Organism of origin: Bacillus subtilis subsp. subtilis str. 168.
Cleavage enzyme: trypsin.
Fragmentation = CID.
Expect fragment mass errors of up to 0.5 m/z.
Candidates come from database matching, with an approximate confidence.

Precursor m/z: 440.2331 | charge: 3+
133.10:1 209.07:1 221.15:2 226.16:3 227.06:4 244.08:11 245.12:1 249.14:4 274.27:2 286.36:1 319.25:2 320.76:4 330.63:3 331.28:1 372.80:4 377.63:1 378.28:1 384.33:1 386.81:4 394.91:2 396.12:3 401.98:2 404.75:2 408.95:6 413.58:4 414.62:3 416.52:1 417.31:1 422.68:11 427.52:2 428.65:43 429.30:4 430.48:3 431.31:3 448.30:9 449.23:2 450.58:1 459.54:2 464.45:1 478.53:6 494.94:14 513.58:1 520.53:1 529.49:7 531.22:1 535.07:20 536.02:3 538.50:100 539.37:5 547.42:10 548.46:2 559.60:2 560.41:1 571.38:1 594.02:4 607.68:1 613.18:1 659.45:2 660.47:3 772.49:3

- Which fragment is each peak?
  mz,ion
448.30,y4
547.42,y5
660.47,y6
459.54,y8++
494.94,y9++
538.50,y10++
244.08,b2
659.45,b6
772.49,b7
386.81,b7++
226.16,b2-H2O
227.06,b2-NH3
449.23,y4 iso1
548.46,y5 iso1

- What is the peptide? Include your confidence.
  - DQSAEKIVETAK (99%)